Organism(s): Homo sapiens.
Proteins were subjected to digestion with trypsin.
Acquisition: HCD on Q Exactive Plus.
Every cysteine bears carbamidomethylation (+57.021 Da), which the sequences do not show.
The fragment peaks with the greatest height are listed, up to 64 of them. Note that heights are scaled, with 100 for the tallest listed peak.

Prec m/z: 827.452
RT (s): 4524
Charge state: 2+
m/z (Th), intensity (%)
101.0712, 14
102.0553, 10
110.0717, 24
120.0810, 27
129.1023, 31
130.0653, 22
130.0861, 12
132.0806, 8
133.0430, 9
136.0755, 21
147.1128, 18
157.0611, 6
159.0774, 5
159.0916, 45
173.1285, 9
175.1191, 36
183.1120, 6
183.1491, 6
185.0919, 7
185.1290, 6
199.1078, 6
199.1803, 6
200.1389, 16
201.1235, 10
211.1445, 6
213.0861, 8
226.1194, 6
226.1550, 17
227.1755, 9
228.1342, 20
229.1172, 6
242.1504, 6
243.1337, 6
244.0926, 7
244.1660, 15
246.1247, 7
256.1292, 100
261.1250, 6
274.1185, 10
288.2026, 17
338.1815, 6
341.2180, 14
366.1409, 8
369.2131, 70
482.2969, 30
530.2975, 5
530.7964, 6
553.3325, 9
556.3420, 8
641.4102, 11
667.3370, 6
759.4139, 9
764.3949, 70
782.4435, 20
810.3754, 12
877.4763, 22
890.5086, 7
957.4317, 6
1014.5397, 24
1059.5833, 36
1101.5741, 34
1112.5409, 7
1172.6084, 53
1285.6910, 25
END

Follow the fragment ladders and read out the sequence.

For the precursor at m/z 827.452 in charge state 2+, the neutral mass is 1652.889 Da.

Reading from the C-terminal end, the y series starts at water plus a proton (19.018):
y1 175.1191: +156.1013 = R
y2 288.2026: +113.0835 = L/I
y(n) 667.3370: +379.1344 = a stretch that the mass alone does not identify
y(n) 764.3949: +97.0579 = P
y(n) 877.4763: +113.0814 = L/I
y(n) 1014.5397: +137.0634 = H
y(n) 1101.5741: +87.0344 = S
y(n) 1172.6084: +71.0343 = A
y(n) 1285.6910: +113.0826 = L/I
From the final y ion to the whole peptide (MH+): 368.21 = a stretch that the mass alone does not identify

Beginning at a proton (1.007), read the b ions from the N-terminus:
b1 157.0611: +156.0538 = Q with the terminal +27.99
b2 256.1292: +99.0681 = V
b3 369.2131: +113.0839 = L/I
b4 482.2969: +113.0838 = L/I
b5 553.3325: +71.0356 = A
b(n) 890.5086: +337.1761 = a stretch that the mass alone does not identify

These singly charged ions give only part of the sequence: (fo)-QVLLASHLP[gap 379.1344]LR. I and L are not distinguished.

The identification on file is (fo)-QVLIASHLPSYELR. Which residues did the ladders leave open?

379.1344 = SYE (calculated 379.138)
The whole peptide comes to 1652.889 Da, against 1652.889 measured.

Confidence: very likely
Matched peaks:
101.0712: Imm-Q
102.0553: Imm-E
110.0717: Imm-H
136.0755: Imm-Y
157.0611: b1
159.0774: internal-AS
175.1191: y1
183.1491: internal-LP-CO
185.0919: internal-PS
185.1290: internal-IA
199.1803: internal-LI-CO
211.1445: internal-LP
227.1755: internal-LI
228.1342: a2
243.1337: internal-EL
256.1292: b2
288.2026: y2
338.1815: internal-SHL
341.2180: a3
369.2131: b3
482.2969: b4
553.3325: b5
667.3370: y5
759.4139: b7-H2O
764.3949: y6
877.4763: y7
890.5086: b8
1014.5397: y8
1101.5741: y9
1172.6084: y10
1285.6910: y11